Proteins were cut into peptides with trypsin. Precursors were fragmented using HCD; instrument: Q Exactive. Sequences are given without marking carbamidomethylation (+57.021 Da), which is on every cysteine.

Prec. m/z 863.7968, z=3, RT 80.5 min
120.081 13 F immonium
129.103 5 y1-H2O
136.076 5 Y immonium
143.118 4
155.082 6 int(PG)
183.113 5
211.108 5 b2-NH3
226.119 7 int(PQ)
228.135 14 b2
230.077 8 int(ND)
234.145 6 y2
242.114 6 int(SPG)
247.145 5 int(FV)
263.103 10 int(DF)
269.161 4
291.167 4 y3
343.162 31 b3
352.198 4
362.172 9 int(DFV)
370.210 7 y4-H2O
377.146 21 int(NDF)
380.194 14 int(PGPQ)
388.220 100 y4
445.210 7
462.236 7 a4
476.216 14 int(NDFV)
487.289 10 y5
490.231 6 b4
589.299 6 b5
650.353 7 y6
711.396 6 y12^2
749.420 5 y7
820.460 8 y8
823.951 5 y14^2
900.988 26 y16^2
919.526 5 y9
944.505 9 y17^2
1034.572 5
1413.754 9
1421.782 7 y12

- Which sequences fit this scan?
  INDFVLSPGPQPYK(gg)VAVYVPGSK
Conf.: firm

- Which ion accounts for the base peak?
  Identity of m/z 388.220: y4 - the last 4 residues (PGSK), charge 1+.

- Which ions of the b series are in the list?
  b2, b3, b4 and b5.

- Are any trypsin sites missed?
  No.

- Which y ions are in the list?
  y2, y3, y4, y5, y6, y7, y8, y9, y12, y14, y16 and y17.